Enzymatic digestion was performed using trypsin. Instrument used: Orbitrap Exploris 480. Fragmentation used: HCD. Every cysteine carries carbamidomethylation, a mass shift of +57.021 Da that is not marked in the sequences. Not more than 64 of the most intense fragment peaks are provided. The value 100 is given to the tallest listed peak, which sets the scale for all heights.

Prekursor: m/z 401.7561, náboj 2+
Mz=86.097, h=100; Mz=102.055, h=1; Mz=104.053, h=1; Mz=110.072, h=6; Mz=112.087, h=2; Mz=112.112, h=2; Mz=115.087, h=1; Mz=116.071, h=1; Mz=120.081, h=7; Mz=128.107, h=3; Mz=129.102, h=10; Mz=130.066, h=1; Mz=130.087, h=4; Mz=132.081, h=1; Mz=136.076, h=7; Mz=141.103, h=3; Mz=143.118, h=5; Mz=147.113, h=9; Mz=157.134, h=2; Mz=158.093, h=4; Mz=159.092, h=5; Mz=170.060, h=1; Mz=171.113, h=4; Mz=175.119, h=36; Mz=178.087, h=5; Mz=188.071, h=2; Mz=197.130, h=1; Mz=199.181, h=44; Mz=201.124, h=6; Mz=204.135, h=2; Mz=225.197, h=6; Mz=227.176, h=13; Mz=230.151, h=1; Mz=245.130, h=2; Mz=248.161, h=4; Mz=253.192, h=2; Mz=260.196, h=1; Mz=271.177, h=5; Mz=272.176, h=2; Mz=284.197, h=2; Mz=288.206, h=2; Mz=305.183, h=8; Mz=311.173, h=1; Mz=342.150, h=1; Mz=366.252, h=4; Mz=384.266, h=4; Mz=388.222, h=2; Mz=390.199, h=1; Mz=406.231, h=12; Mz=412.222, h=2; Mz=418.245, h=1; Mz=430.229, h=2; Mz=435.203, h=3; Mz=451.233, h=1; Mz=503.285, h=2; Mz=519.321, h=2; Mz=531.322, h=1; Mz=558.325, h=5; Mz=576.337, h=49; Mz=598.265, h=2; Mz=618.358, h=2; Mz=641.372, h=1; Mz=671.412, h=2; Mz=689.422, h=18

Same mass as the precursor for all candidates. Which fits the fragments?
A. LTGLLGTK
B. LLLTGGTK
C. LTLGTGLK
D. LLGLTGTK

D

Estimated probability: 0.99
What each peak is: imm L/I 86.097, y6 576.337, a2 199.181, y7 689.422, b2 227.176, y4 406.231, y1-H2O 129.102, y1 147.113, y3 305.183, internal LG-CO 143.118, y6-H2O 558.325, internal LG 171.113, y2 248.161, y1-NH3 130.087, y4-H2O 388.222, y7-H2O 671.412, b3 284.197, y2-H2O 230.151